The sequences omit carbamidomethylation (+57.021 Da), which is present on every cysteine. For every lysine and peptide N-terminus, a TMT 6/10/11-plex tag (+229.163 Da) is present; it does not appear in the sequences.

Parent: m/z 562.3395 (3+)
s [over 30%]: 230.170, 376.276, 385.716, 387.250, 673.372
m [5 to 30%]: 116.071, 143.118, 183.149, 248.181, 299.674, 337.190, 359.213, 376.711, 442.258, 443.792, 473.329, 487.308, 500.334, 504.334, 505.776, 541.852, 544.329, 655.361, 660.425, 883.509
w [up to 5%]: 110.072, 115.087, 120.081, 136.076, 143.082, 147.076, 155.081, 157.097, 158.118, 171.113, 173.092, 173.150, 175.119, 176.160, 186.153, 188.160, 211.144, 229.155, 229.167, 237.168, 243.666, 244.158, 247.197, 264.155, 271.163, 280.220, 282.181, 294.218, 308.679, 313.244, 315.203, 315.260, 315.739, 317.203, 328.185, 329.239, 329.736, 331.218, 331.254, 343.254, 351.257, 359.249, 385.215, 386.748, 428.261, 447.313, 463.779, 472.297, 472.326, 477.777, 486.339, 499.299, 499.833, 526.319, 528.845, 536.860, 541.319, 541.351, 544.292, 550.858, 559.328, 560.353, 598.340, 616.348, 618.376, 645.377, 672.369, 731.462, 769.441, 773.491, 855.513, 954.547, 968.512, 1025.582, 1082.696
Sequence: ELSGGPLAAVGQK [secure]
Chemical formula: C69[13C]8H131N17[15N]2O22
Calculated monoisotopic mass: 1683.9925 Da
Precursor error: +2.5 ppm
Share of listed intensity explained: 47%
Backbone bonds with an ion: 10 of 12
Species: Emiliania huxleyi
Neutral mass: 1683.997 Da
Fragment matches: {"230.17": "tag ion", "244.16": "y2-NH3++", "282.18": "PLA internal", "331.22": "a1+", "359.21": "b1+", "359.25": "y1-NH3+", "376.28": "y1+", "472.30": "b2+", "487.31": "y2-NH3+", "504.33": "y2+", "541.32": "b3-H2O+", "544.33": "y3-NH3+", "559.33": "b3+", "598.34": "b4-H2O+", "616.35": "b4+", "645.38": "a5+", "655.36": "b5-H2O+", "660.43": "y4+", "673.37": "b5+", "731.46": "y5+", "855.51": "a7+", "883.51": "b7+", "954.55": "b8+", "1025.58": "b9+"}

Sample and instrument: The material is from Emiliania huxleyi. Enzyme used for proteolysis: trypsin. Instrument: Q Exactive HF, HCD.